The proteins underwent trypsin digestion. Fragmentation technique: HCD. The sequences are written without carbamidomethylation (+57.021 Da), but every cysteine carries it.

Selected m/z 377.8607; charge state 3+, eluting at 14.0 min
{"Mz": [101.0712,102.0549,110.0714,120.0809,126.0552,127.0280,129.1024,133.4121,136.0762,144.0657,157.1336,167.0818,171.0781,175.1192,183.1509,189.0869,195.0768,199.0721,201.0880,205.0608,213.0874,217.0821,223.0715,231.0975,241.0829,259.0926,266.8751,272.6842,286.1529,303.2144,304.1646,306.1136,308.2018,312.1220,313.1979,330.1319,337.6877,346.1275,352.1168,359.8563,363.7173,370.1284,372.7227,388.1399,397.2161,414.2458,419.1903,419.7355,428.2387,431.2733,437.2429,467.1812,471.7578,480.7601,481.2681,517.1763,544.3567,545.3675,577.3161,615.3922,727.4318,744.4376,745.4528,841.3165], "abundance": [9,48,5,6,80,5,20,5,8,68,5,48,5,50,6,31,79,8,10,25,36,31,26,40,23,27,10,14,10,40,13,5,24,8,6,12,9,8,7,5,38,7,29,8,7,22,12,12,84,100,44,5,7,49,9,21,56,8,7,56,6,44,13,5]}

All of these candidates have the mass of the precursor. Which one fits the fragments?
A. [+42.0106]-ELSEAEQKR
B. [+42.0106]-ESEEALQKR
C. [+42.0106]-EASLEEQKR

B, which is [+42.0106]-ESEEALQKR. Matched b and y ions per candidate: 4 for A, 14 for B and 5 for C.

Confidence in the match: 0.99
Fragment annotation:
m/z 175.12: y1
m/z 303.21: y2
m/z 431.27: y3
m/z 544.36: y4
m/z 272.68: y4^2
m/z 615.39: y5
m/z 308.20: y5^2
m/z 744.44: y6
m/z 372.72: y6^2
m/z 437.24: y7^2
m/z 480.76: y8^2
m/z 259.09: b2
m/z 388.14: b3
m/z 517.18: b4
m/z 414.25: y3-NH3
m/z 363.72: y6-H2O^2
m/z 428.24: y7-H2O^2
m/z 471.76: y8-H2O^2
m/z 241.08: b2-H2O
m/z 370.13: b3-H2O
m/z 144.07: a1
m/z 231.10: a2
m/z 189.09: internal SE-CO
m/z 199.07: internal SE-H2O
m/z 201.09: internal EA
m/z 217.08: internal SE
m/z 312.12: internal EEA-H2O
m/z 330.13: internal EEA
m/z 346.13: internal SEE
m/z 101.07: Q immonium
m/z 102.05: E immonium